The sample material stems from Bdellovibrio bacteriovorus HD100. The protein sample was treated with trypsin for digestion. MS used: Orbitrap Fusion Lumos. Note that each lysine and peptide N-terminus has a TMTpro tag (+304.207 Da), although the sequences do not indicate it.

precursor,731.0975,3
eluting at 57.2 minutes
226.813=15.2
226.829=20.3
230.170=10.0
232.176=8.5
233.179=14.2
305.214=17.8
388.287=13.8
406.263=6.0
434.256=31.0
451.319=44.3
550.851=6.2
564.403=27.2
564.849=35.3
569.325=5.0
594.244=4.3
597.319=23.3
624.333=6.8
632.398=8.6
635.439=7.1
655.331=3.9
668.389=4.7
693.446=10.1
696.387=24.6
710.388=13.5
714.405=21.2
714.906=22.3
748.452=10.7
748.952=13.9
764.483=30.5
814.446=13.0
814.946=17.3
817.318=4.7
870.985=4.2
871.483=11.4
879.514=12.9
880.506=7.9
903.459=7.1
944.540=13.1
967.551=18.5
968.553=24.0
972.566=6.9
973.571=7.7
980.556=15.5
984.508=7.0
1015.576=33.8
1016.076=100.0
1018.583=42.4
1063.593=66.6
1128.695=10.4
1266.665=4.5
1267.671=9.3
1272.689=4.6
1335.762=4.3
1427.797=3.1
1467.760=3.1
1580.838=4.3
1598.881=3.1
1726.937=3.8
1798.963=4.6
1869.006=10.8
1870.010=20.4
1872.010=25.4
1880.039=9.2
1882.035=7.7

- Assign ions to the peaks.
  451.319 (y1 +K); 564.403 (y2 +L); 693.446 (y3 +E); 764.483 (y4 +A); 879.514 (y5 +D); 1063.593 (y7 +PS); 748.452 (y8^2 +K); 434.256 (b1 +E); 597.319 (b2 +Y); 696.387 (b3 +V); 1128.695 (b4 +K); 564.849 (b4^2); 1427.797 (b7 +PSD); 714.405 (b7^2); 814.446 (b9^2 +AE); 870.985 (b10^2 +L); 406.263 (a1); 569.325 (a2); 668.389 (a3); 305.214 (tag ion); 714.906 (b7^2 isotope); 748.952 (y8^2 isotope); 814.946 (b9^2 isotope)

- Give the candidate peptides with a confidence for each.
  1. EYVKPSDAELK, 99%

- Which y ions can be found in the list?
  y1, y2, y3, y4, y5, y7 and y8.

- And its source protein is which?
  peptide-methionine (R)-S-oxide reductase (Bd1365, Q6MN95), residues 22 to 32.

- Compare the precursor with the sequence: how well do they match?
  Theory gives m/z 731.0979; the error is then -0.5 ppm.

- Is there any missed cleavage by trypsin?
  No missed cleavages.